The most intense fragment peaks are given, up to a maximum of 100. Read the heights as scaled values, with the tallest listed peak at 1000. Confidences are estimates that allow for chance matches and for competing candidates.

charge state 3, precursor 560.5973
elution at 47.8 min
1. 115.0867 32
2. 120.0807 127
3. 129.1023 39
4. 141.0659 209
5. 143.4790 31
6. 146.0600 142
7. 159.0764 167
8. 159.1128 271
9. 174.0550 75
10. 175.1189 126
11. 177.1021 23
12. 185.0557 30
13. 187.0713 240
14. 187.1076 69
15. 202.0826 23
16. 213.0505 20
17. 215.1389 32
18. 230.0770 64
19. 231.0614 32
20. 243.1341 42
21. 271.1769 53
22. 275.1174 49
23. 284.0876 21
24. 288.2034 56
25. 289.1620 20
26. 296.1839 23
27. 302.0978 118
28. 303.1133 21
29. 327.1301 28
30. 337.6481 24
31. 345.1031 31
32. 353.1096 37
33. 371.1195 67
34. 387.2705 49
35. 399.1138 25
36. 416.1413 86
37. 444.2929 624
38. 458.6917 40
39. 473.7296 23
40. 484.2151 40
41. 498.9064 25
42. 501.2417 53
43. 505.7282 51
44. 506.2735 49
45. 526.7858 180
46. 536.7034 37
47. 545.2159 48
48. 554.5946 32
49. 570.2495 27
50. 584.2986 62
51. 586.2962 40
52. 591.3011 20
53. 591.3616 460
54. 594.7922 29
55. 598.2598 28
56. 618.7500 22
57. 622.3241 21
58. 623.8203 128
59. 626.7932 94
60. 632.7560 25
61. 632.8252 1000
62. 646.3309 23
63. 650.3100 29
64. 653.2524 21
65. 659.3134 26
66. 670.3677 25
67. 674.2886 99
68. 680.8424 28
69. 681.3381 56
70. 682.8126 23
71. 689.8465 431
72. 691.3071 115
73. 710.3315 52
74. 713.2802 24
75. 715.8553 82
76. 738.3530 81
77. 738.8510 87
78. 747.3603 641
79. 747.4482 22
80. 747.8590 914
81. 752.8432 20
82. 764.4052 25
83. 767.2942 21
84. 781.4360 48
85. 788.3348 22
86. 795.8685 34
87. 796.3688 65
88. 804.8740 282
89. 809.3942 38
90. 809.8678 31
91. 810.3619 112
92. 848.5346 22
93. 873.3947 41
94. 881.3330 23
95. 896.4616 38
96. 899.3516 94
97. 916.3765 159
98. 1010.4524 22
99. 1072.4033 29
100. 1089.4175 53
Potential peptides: {"ADDNPDRDW[Trp->Kynurenin]FGVIR": "90%"}
PTMs: oxidation to kynurenine on W9
Molecular formula: C72H106N22O25
Precursor error: +0.1 ppm
Share of listed intensity explained: 72%
Backbone bonds with an ion: 13 of 13
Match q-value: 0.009
Taxon: Caenorhabditis elegans
Fragment matches: y1 +R = 175.1189, y2 +I = 288.2034, y3 +V = 387.2705, y4 +G = 444.2929, y5 +F = 591.3616, y5^2 = 296.1839, y6 +W[Trp->Kynurenin] = 781.4360, y7 +D = 896.4616, y8^2 +R = 526.7858, y9^2 +D = 584.2986, y10^2 +P = 632.8252, y11^2 +N = 689.8465, y12^2 +D = 747.3603, y13^2 +D = 804.8740, b2 +AD = 187.0713, b3 +D = 302.0978, b4 +N = 416.1413, b8 = 899.3516, b9 +W[Trp->Kynurenin] = 1089.4175, b9^2 = 545.2159, b10^2 +F = 618.7500, y2-NH3 = 271.1769, y6-NH3 = 764.4052, y10-H2O^2 = 623.8203, y11-H2O^2 = 680.8424, y11-NH3^2 = 681.3381, y12-H2O^2 = 738.3530, y12-NH3^2 = 738.8510, y13-H2O^2 = 795.8685, b3-H2O = 284.0876, b4-NH3 = 399.1138, b7-NH3 = 767.2942, b8-H2O = 881.3330, b9-NH3 = 1072.4033, b9-NH3^2 = 536.7034, a2 = 159.0764, precursor-H2O^3 = 554.5946, int(DN-CO) = 202.0826, int(DN) = 230.0770, int(DD) = 231.0614, int(DNP) = 327.1301, int(DDN) = 345.1031, int(PDRD) = 484.2151, int(PDRDW[Trp->Kynurenin]) = 674.2886, imm(F) = 120.0807, y12^2 13C = 747.8590

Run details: Derived from Caenorhabditis elegans. The digesting enzyme was trypsin. Recorded on Orbitrap Ascend.